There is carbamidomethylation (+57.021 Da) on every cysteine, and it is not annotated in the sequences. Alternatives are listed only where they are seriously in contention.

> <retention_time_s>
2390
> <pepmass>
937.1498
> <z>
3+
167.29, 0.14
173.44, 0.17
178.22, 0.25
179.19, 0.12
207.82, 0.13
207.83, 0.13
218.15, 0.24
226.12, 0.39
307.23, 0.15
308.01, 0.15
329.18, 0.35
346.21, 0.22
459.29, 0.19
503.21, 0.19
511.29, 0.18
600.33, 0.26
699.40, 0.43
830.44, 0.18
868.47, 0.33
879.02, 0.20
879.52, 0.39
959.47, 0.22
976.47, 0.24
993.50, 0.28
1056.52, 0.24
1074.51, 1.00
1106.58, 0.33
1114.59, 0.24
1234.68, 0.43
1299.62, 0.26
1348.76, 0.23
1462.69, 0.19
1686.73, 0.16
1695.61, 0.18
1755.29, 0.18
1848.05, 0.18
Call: KGETIAVMEDPQYIKLQQDYLQAK
Reliability: 0.99
Close rivals: none close
Calculated mass: 2808.4368 Da; Error: -3.3 ppm; Bond coverage: 13 of 23; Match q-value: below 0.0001; Source protein: Efflux transporter, RND family, MFP subunit (Fjoh_4463, A5FBF0); Location: 113-136; Protein's organism: Flavobacterium johnsoniae; Observed mass: 2808.428 Da; Stretches of unproven order: K1-A6, P11-Q12, Q17-Y20, A23-K24
Labelled peaks:
1074.51,b10
699.40,b7
1234.68,y10
226.12,internal PQ
329.18,y3-NH3
1106.58,y9
868.47,y14 2+
993.50,y8
600.33,b6
1299.62,b12
218.15,y2
976.47,y8-NH3
346.21,y3
959.47,b9
459.29,y4
1462.69,b13
830.44,b8
511.29,b5-H2O

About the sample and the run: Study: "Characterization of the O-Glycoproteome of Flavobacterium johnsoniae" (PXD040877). Sampled organism(s): Flavobacterium johnsoniae UW101. Experimental condition: strain: UW101; extract: SDS-PAGE gel bands, trypsin digest. Proteins were cut into peptides with trypsin. Spectrometer: Orbitrap Fusion Lumos.